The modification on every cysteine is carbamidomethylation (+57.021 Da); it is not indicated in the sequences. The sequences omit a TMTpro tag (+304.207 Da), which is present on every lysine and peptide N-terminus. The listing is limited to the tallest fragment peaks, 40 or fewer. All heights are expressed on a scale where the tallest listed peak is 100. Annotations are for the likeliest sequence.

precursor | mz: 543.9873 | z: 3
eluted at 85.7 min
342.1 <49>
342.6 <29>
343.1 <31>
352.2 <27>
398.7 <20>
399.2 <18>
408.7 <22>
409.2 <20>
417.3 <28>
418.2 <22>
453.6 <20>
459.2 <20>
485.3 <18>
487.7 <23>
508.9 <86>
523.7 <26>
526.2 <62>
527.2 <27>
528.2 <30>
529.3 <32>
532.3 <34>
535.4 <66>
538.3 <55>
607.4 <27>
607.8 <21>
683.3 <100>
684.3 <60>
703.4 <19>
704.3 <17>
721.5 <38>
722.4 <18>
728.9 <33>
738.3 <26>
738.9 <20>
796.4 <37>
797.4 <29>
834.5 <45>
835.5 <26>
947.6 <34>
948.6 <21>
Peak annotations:
ion	m/z
y5++	342.1
y6++	398.7
b5-H2O++	408.7
y3	417.3
parent-H2O+++	538.3
b8++	607.8
y5	683.3
b4-H2O	703.4
b4	721.5
b4 isotope	722.4
y6	796.4
b5	834.5
b5 isotope	835.5
b6	947.6
b6 isotope	948.6
Suggested sequence: LTTTLLHELER, 0.99
Modified residues: only the fixed ones
Precursor error: -1.3 ppm
Explained intensity: 40%
Precursor neutral mass: 1628.940 Da

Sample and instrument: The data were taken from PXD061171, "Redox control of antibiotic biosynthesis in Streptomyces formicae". Organism of origin: Streptomyces formicae. Sample details: material: whole-cell biomass; medium: SFM agar; time: 5 days growth. Digestion enzyme: trypsin. MS2 spectra: CID, acquired on Orbitrap Eclipse. Low-resolution MS/MS; allow 0.5 m/z on fragment masses.